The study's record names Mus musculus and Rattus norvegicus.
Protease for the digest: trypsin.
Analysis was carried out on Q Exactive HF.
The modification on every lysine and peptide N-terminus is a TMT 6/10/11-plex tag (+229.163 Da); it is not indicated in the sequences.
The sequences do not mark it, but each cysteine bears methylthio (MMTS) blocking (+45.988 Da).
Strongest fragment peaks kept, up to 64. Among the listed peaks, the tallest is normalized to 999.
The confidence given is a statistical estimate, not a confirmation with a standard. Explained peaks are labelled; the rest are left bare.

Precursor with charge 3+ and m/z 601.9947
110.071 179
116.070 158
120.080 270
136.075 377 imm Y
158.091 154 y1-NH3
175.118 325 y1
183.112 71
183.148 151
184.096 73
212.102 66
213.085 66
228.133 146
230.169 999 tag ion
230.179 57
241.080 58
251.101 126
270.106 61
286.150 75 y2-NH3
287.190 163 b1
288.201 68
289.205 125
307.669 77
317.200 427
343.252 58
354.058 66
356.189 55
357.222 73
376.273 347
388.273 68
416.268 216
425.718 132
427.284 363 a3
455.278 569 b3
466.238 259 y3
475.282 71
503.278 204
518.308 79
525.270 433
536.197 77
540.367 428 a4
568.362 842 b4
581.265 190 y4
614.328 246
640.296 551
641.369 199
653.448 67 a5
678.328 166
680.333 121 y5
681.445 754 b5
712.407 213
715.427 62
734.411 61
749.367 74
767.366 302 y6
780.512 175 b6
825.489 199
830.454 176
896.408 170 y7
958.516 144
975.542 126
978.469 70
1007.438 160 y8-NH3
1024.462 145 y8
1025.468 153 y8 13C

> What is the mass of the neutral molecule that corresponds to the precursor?
1802.962 Da, the result of (m/z minus 1.00728) times 3.

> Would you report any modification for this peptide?
The answer is no.

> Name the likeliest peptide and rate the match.
GPALLVQESVDYQR - almost certain, 99%

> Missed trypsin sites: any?
No missed cleavages.

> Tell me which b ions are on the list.
b1, b3, b4, b5 and b6.

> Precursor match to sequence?
Against the calculated m/z of 601.9983, the error is -5.9 ppm.